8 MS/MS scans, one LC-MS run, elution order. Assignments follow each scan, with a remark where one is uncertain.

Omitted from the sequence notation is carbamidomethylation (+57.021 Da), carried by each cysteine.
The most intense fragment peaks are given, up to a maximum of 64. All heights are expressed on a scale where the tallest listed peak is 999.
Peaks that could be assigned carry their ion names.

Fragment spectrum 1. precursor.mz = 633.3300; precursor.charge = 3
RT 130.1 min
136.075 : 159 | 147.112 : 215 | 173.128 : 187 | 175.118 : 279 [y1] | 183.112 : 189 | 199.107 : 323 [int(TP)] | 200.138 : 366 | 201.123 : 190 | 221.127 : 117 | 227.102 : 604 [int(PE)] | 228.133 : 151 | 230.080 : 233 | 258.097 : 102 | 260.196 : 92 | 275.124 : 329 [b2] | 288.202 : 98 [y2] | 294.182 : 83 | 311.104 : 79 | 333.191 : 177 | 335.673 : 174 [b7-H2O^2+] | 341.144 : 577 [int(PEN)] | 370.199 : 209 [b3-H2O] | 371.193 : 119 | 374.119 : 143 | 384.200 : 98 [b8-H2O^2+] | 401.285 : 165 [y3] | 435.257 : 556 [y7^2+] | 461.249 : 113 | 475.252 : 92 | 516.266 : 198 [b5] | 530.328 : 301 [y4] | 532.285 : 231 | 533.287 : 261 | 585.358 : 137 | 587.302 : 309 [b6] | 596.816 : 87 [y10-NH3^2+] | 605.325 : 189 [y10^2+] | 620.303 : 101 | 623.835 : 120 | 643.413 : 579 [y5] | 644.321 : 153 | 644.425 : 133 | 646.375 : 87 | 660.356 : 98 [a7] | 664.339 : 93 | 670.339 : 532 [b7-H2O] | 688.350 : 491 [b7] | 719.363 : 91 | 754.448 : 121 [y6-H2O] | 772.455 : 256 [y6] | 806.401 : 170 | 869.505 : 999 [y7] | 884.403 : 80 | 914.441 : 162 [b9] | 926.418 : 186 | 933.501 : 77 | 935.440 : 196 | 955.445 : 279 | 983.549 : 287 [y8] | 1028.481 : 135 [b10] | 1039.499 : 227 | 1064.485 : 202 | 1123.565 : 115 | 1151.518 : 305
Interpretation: HHLGAATPENPEIELLR with an M+1 precursor
P(correct): 90%
Close rivals: n/a
Elemental formula: C83H133N25O26
Species: Homo sapiens
Order taken from the database: L3-A5, P8-E9

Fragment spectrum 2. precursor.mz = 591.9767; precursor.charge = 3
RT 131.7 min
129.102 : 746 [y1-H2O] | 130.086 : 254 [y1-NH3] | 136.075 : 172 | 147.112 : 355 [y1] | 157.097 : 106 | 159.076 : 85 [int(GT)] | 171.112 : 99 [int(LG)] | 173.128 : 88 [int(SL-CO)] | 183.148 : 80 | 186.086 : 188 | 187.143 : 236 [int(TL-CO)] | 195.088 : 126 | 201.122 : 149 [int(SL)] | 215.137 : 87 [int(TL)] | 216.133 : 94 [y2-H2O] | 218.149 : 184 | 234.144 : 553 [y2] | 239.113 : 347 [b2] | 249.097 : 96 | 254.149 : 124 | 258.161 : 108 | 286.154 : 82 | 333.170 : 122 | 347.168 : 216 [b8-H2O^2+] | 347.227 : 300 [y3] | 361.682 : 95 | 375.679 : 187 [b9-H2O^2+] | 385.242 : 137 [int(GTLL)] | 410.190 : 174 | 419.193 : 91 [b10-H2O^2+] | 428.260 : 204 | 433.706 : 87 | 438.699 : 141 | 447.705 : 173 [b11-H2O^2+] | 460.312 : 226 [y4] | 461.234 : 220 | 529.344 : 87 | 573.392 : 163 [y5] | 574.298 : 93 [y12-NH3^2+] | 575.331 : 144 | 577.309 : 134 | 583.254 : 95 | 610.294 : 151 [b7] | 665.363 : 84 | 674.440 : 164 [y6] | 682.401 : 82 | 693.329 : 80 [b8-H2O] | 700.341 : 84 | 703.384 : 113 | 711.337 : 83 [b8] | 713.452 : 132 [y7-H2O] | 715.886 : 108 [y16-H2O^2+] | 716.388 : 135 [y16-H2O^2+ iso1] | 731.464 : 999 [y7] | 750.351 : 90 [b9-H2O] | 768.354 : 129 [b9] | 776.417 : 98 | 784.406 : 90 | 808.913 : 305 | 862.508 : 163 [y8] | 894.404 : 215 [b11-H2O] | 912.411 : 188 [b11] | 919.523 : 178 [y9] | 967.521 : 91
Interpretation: THSLGGGTGSGMGTLLLSK
P(correct): 50%
Close rivals: THSLGGGTGSGMGTLLISK (50%)
Mass alone cannot separate the I and L versions.

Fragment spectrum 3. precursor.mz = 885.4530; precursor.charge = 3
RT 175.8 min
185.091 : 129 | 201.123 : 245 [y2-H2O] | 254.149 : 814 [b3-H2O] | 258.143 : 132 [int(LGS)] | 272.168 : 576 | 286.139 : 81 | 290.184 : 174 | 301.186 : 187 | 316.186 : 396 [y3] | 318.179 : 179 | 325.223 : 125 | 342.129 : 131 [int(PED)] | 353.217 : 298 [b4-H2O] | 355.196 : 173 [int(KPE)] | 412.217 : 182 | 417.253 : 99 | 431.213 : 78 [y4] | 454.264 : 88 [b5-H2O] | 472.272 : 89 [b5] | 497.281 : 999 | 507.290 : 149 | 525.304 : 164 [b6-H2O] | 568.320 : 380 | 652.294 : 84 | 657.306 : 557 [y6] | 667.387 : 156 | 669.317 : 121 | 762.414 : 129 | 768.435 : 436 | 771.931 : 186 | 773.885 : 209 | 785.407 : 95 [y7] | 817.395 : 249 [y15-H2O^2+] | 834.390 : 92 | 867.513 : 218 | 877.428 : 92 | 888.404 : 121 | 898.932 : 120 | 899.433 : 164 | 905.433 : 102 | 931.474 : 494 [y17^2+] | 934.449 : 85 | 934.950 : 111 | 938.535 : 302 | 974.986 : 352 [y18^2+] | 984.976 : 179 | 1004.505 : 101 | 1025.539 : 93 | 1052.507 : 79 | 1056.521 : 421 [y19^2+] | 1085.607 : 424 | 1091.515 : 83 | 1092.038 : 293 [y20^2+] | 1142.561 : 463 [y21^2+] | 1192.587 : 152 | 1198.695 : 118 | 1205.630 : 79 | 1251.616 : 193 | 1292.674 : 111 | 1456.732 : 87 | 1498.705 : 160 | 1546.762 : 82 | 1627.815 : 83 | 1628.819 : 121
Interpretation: GITVTAYSPLGSPDRPWAKPEDPSL
P(correct): 90%
Close rivals: n/a
Elemental formula: C120H184N30O38
Order taken from the database: G1-V4, P9-A18, P20-E21, P23-L25

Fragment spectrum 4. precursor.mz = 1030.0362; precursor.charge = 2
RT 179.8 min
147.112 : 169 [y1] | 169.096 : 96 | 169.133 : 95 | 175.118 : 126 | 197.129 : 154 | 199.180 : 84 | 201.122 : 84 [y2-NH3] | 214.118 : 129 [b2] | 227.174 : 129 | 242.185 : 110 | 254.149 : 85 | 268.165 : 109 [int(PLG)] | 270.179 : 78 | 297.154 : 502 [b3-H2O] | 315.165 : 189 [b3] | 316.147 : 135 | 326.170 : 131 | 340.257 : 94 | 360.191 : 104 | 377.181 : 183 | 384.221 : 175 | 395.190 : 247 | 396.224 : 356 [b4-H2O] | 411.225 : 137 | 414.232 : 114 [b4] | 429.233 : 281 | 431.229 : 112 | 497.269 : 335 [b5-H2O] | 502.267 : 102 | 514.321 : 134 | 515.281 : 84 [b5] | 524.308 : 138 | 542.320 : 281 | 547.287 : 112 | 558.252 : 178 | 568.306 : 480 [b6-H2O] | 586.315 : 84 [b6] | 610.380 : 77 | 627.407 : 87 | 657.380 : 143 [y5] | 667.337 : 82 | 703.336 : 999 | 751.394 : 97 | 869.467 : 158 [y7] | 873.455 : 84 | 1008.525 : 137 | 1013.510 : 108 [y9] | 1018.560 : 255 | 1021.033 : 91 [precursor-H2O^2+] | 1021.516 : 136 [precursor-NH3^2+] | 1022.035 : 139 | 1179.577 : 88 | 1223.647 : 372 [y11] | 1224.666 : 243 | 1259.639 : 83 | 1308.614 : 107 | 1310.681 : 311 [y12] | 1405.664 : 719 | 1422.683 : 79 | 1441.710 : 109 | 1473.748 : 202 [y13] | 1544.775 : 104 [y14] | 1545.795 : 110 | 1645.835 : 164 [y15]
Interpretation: [+43.0058]-GITVTAYSPLGSPDRPWAK
P(correct): 99%
Close rivals: n/a
Elemental formula: C93H143N25O28
Order taken from the database: G1-I2, P9-L10, G11-S12, P13-D14, R15-A18

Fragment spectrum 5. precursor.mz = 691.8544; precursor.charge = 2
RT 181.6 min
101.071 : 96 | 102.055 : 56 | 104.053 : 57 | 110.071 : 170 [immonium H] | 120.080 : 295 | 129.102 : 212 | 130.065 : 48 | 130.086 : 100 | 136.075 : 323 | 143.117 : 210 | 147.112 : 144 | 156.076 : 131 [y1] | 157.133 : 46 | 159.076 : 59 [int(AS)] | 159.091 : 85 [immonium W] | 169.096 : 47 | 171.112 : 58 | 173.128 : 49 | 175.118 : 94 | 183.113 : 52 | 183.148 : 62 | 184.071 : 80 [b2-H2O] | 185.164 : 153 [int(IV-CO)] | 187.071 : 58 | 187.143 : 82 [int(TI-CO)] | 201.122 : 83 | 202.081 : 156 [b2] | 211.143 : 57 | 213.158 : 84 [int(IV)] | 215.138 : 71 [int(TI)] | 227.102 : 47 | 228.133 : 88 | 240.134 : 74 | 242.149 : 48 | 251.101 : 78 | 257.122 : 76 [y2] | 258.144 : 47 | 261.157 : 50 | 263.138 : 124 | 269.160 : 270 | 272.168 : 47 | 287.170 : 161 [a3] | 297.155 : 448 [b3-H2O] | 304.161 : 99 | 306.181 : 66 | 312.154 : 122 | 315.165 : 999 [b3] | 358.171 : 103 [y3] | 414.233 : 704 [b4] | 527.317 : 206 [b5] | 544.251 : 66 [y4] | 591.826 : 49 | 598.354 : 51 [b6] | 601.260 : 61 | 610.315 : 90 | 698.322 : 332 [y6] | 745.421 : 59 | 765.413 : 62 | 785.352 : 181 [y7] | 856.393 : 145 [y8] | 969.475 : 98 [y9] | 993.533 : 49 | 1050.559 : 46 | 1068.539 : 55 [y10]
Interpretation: [+43.0058]-GTIVLASPGWTTH
P(correct): 99%
Close rivals: n/a
Elemental formula: C62H95N17O19
Species: Homo sapiens
Order taken from the database: G1-T2, P8-G9

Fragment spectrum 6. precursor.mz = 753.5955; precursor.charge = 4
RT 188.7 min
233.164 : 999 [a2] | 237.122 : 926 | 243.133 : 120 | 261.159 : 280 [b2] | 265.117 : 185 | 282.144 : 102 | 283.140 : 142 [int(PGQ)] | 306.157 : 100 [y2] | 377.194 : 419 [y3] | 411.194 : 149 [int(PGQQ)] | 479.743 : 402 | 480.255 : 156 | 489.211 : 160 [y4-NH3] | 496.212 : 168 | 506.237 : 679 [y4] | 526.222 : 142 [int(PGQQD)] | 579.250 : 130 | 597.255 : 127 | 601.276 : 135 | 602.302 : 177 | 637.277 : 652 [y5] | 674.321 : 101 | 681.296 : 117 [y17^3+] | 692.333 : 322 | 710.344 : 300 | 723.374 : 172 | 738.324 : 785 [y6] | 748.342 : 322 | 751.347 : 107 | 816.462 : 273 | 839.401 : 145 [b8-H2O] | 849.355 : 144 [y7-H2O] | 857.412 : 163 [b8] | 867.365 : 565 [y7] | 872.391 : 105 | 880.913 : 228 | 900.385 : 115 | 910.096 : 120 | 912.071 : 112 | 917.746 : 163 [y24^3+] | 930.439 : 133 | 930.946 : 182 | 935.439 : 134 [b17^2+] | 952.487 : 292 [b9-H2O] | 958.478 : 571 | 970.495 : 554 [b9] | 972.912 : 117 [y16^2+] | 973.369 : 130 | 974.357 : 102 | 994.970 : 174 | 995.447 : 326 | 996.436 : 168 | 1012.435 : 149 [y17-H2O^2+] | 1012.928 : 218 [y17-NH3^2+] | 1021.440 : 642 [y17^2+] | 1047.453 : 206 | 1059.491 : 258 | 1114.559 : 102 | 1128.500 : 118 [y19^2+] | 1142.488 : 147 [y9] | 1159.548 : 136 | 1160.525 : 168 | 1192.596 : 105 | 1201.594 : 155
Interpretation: FLSN[+0.9840]GHVTIPGQQDKDMFQETMEAMR
P(correct): 99%
Close rivals: n/a
Elemental formula: C128H199N35O43S3
Species: Homo sapiens
Order taken from the database: F1-L2, S3-V7, G11-M17, F18-Q19, M25-R26

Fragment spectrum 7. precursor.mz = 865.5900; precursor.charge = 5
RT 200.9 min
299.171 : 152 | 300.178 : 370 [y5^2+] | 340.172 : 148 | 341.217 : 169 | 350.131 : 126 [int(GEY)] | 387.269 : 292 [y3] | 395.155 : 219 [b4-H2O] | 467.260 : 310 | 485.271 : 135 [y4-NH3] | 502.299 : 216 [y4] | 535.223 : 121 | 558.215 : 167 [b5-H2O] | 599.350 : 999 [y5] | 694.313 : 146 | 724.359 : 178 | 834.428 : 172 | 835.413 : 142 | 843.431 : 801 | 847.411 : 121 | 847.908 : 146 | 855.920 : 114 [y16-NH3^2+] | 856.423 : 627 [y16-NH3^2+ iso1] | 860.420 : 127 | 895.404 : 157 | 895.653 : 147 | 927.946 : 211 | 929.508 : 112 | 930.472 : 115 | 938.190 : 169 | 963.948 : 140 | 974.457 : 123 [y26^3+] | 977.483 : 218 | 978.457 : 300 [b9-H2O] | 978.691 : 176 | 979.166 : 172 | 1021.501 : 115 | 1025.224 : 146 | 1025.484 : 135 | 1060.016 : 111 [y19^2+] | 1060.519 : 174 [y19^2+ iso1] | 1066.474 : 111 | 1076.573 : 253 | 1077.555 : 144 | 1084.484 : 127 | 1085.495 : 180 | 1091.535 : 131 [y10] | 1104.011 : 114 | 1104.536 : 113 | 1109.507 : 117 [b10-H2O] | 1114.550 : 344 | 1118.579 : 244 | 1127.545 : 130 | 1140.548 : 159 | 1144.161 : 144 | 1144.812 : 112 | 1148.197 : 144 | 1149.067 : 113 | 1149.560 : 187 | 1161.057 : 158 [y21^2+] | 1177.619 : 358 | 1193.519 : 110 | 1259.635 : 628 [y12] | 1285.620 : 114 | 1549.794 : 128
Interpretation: EPGEYAVHIMCDDEDIKDSPYMAFIHPATGGYNPDLVR with an M+1 precursor
P(correct): 60%
Close rivals: something else (40%)

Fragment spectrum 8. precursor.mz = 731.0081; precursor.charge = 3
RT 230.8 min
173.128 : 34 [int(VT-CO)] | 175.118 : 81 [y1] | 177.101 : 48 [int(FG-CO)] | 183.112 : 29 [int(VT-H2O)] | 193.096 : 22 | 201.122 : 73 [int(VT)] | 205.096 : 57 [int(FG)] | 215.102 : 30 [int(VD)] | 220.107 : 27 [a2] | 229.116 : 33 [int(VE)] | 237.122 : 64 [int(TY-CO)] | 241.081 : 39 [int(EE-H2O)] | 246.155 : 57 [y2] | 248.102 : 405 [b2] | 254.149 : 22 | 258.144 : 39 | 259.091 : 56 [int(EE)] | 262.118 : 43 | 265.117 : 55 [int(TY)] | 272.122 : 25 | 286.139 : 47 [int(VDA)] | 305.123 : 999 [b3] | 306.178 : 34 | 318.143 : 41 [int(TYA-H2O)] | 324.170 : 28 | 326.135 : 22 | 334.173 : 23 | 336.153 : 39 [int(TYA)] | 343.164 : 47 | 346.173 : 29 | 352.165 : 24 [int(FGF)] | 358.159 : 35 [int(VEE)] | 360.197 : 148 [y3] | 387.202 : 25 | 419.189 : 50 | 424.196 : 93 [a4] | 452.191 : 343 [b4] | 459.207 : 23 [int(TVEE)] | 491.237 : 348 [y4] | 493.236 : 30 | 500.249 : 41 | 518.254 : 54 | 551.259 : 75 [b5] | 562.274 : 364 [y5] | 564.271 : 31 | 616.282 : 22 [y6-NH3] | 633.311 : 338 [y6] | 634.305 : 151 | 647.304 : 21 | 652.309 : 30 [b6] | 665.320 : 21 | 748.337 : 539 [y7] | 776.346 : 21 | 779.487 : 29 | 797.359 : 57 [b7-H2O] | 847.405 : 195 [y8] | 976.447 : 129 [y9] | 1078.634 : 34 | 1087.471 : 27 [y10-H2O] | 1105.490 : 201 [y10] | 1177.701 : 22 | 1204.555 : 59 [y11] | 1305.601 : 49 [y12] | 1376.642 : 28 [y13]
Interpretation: [+43.0058]-GFGFVTYATVEEVDAAMNAR
P(correct): 99%
Close rivals: n/a
Elemental formula: C96H143N25O32S
Order taken from the database: G1-F2

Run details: Source organism: Homo sapiens. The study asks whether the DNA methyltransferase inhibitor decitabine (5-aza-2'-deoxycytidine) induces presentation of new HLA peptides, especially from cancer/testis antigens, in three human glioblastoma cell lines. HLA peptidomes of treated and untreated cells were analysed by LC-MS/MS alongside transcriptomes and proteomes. Recorded for this sample: material: glioblastoma cell line cells. Fragmentation by HCD.